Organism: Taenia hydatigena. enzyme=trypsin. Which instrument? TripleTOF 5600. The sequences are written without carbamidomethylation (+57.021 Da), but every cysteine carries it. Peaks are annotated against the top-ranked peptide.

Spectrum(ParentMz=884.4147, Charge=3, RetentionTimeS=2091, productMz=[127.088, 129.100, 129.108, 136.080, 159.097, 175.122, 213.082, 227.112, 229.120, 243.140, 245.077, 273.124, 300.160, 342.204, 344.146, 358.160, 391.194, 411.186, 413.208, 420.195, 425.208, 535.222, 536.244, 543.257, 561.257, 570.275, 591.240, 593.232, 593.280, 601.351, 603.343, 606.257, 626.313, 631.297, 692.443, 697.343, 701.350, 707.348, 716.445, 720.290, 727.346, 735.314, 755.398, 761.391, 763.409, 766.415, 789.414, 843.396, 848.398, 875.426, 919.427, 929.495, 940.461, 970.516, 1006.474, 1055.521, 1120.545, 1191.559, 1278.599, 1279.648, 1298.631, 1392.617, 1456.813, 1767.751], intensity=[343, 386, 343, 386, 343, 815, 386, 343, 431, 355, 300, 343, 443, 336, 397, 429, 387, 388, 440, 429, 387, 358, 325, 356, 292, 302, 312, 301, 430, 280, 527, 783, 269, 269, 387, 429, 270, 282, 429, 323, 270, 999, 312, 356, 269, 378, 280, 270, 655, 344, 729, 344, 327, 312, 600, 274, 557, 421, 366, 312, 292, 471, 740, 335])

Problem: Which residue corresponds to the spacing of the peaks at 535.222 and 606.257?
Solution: The spacing of 71.035 matches alanine (A), whose residue mass is 71.037.

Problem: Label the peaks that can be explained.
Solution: 175.122 (y1) | 420.195 (y3) | 535.222 (y4) | 606.257 (y5) | 735.314 (y6) | 848.398 (y7) | 919.427 (y8) | 1006.474 (y9) | 1191.559 (y11) | 1278.599 (y12) | 1392.617 (y13) | 229.120 (b2) | 358.160 (b3) | 342.204 (internal VEI)

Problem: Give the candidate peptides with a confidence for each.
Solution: IDEMTVEINTLNSANSALEADNMR (prob. 0.99)

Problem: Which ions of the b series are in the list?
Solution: b2 and b3.

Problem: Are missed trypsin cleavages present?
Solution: No, none.

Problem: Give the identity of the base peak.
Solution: That's y6 at m/z 735.314, in other words the last 6 residues (EADNMR), charge 1+.

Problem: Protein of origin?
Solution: Paramyosin (TcWFU_010237, A0ABR4QU26, Taenia crassiceps), residues 474 to 497; the same sequence is also encoded elsewhere (other genes: 2).